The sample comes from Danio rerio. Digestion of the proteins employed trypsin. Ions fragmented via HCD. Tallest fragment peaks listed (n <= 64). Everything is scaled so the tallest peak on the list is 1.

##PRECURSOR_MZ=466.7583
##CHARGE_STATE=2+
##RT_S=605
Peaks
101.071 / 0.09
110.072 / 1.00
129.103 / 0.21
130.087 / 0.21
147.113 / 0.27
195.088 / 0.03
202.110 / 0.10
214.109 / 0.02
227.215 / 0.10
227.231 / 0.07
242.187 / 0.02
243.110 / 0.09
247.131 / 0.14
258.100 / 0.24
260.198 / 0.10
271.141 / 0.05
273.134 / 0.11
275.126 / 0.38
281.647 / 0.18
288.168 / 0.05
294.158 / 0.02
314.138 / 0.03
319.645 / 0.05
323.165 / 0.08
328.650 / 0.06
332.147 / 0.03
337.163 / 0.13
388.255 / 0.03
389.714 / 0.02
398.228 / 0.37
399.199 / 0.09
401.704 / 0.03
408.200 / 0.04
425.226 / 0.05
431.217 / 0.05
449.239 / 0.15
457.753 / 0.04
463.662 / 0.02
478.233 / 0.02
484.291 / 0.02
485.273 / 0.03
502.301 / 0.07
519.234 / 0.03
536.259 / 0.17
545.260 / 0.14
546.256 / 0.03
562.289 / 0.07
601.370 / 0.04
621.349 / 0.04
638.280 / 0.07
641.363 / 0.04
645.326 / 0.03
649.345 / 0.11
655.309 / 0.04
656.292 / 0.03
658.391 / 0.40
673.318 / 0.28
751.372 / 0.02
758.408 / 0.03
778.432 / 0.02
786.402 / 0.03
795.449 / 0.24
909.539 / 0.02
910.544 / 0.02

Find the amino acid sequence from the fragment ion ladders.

The precursor, m/z 466.7583 with charge state 2+, has neutral mass 931.502 Da.

Starting from water plus a proton (19.018), the y series reads from the C-terminus:
y1 147.113: +128.095 = K
y2 260.198: +113.085 = L/I
y3 388.255: +128.057 = Q
y4 502.301: +114.046 = N
y5 601.370: +99.069 = V
y6 658.391: +57.021 = G
y7 795.449: +137.058 = H
Delta (MH+ - last y): 137.06 = H

Beginning at a proton (1.007), read the b ions from the N-terminus:
b2 275.126: +274.119 = a mass that would fit H + H
b3 332.147: +57.021 = G
b4 431.217: +99.070 = V
b5 545.260: +114.043 = N
b6 673.318: +128.058 = Q
b7 786.402: +113.084 = L/I
Whole peptide (MH+, less water) minus the last b ion: 128.10 = K

Matched peptide: HHGVNQIK. Calculated mass: 931.499 Da. The steps do not tell L from I, so the letters chosen there are not shown by the ladders.

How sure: 0.99
Identified fragments: imm. Q (101.071), imm. H (110.072), y1-H2O (129.103), y1-NH3 (130.087), y1 (147.113), int. HG (195.088), y2-H2O (242.187), int. NQ (243.110), a2 (247.131), y2 (260.198), int. GVN (271.141), b5^2 (273.134), b2 (275.126), int. HGV (294.158), b3-H2O (314.138), b6-NH3^2 (328.650), b3 (332.147), b6^2 (337.163), y3 (388.255), y7-NH3^2 (389.714), y7^2 (398.228), int. GVNQ (399.199), int. HGVN (408.200), b4 (431.217), precursor-H2O^2 (457.753), y4-H2O (484.291), y4-NH3 (485.273), y4 (502.301), b5 (545.260), y5 (601.370), y6-NH3 (641.363), a6 (645.326), b6-H2O (655.309), b6-NH3 (656.292), y6 (658.391), b6 (673.318), a7 (758.408), b7 (786.402), y7 (795.449)